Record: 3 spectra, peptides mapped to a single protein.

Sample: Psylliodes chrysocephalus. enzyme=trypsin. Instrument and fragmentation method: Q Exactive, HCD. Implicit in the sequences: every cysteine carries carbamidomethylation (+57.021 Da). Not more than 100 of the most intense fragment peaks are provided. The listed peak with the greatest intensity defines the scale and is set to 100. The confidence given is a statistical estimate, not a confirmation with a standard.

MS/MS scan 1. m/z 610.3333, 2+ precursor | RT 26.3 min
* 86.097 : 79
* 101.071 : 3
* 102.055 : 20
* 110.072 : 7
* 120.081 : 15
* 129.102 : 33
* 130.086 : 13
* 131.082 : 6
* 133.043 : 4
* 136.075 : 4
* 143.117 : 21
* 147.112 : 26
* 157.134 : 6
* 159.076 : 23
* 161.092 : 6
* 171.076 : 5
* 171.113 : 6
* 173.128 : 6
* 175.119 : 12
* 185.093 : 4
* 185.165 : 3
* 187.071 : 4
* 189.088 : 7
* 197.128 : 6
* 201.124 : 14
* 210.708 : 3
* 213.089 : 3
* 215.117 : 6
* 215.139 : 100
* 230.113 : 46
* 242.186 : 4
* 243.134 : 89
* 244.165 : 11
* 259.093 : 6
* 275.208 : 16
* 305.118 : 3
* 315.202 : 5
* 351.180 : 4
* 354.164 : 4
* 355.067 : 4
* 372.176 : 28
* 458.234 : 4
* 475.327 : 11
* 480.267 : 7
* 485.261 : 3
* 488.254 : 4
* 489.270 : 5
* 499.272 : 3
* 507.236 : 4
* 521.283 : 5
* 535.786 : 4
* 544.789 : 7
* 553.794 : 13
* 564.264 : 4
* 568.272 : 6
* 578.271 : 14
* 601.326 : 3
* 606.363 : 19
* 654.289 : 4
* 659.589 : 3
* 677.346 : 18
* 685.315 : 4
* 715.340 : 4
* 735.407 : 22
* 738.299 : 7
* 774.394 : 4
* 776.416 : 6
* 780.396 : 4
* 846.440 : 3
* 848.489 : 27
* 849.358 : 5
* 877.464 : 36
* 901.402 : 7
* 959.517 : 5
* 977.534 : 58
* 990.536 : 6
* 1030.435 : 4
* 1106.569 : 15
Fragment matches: 147.112 y1 +K; 275.208 y2 +K; 475.327 y4 +SI; 606.363 y5 +M; 735.407 y6 +E; 848.489 y7 +L; 977.534 y8 +E; 489.270 y8++; 1106.569 y9 +E; 553.794 y9++; 243.134 b2 +LE; 372.176 b3 +E; 485.261 b4 +L; 129.102 y1-H2O; 130.086 y1-NH3; 959.517 y8-H2O; 480.267 y8-H2O++; 544.789 y9-H2O++; 354.164 b3-H2O; 215.139 a2; 601.326 prec-H2O++; 173.128 internal SI-CO; 201.124 internal SI; 242.186 internal IK; 259.093 internal EE; 86.097 imm. L/I; 102.055 imm. E
Peptide matches:
- LEELEMSIKK (0.99)

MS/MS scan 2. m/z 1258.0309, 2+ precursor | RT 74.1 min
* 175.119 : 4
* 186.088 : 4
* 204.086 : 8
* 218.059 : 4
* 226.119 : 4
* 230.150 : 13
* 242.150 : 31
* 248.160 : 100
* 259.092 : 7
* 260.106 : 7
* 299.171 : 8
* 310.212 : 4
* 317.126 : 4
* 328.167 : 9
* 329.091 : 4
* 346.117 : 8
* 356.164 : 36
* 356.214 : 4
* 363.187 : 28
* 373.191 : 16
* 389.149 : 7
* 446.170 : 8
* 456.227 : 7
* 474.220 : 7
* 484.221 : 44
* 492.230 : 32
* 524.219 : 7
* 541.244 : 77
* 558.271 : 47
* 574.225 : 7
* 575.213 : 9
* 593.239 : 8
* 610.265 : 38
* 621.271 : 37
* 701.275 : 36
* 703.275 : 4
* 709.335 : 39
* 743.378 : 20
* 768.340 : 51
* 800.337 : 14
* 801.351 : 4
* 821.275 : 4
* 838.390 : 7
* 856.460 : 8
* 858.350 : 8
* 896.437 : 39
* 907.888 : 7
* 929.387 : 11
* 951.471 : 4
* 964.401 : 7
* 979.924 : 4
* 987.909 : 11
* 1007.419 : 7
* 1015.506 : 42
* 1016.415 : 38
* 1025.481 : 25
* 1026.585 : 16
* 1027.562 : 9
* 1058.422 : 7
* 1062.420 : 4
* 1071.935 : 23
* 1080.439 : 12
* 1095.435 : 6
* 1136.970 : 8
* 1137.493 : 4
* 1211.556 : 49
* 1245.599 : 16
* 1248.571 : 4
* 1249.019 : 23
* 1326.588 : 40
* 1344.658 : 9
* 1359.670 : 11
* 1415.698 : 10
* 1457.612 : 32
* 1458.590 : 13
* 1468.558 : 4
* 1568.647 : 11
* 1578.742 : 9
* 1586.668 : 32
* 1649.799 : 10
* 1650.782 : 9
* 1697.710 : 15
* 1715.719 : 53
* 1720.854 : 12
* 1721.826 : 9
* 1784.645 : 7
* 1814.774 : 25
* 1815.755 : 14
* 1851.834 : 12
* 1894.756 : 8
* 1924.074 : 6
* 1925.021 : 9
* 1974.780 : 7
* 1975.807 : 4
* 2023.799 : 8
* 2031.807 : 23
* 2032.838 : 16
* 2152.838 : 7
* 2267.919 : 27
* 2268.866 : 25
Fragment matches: 248.160 y2 +TK; 363.187 y3 +D; 492.230 y4 +E; 621.271 y5 +E; 768.340 y6 +F; 896.437 y7 +K; 1025.481 y8 +E; 1211.556 y9 +W; 1326.588 y10 +D; 1457.612 y11 +M; 1586.668 y12 +E; 1715.719 y13 +E; 858.350 y13++; 1814.774 y14 +V; 907.888 y14++; 1974.780 y15 +C; 987.909 y15++; 2031.807 y16 +G; 1016.415 y16++; 1080.439 y17++ +Q; 1136.970 y18++ +L; 356.164 b3 +(-17.03)-QML; 484.221 b4 +Q; 541.244 b5 +G; 701.275 b6 +C; 800.337 b7 +V; 929.387 b8 +E; 1058.422 b9 +E; 1894.756 b15; 2023.799 b16 +E; 2152.838 b17 +E; 2267.919 b18 +D; 230.150 y2-H2O; 474.220 y4-H2O; 1568.647 y12-H2O; 1697.710 y13-H2O; 1007.419 y16-H2O++; 1071.935 y17-NH3++; 524.219 b5-NH3; 328.167 a3; 456.227 a4; 1249.019 prec-H2O++; 186.088 internal QG; 218.059 internal GC; 242.150 internal LQ; 259.092 internal EE; 260.106 internal CV; 299.171 internal LQG; 317.126 internal GCV; 346.117 internal QGC; 373.191 internal MLQ; 389.149 internal CVE; 446.170 internal GCVE
Peptide matches:
- (-17.03)-QMLQGCVEEMDWEKFEEDTK (0.99)

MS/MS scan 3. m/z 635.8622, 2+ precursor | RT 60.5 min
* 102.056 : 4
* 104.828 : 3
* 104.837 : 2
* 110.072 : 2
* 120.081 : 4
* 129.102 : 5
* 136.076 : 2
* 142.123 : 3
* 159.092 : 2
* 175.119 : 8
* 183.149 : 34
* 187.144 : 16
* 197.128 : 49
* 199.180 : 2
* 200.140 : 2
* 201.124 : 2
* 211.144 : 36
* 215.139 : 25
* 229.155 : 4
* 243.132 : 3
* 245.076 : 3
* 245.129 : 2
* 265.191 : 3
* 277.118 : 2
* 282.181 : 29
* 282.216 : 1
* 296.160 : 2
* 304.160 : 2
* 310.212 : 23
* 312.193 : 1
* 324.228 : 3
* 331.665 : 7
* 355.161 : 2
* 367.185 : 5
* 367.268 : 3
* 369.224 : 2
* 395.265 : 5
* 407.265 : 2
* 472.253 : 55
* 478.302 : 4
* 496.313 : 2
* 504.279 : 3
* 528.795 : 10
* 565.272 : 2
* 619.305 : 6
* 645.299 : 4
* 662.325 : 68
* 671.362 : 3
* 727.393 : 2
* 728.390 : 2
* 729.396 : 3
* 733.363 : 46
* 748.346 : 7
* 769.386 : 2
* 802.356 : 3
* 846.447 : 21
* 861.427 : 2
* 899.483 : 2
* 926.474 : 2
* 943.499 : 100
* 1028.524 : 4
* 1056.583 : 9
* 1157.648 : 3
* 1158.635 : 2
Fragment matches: 175.119 y1 +R; 304.160 y2 +E; 565.272 y4 +FN; 662.325 y5 +P; 331.665 y5++; 733.363 y6 +A; 367.185 y6++; 846.447 y7 +L; 943.499 y8 +P; 472.253 y8++; 1056.583 y9 +L; 528.795 y9++; 215.139 b2 +IT; 645.299 y5-NH3; 926.474 y8-NH3; 197.128 b2-H2O; 310.212 b3-H2O; 407.265 b4-H2O; 187.144 a2; 183.149 internal LP-CO; 211.144 internal LP; 245.129 internal PF; 282.181 internal PLA; 312.193 internal TLP; 324.228 internal LPL; 395.265 internal LPLA; 102.056 imm. E; 120.081 imm. F
Peptide matches:
- ITLPLAPFNER (0.99)

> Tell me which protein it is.
Uncharacterized protein (PSYICH_LOCUS10826, A0A9P0CZT8).

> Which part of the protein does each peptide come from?
ITLPLAPFNER (169-179), QMLQGCVEEMDWEKFEEDTK (245-264), LEELEMSIKK (568-577).

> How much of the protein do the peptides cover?
7%, that is 41 of 617 residues.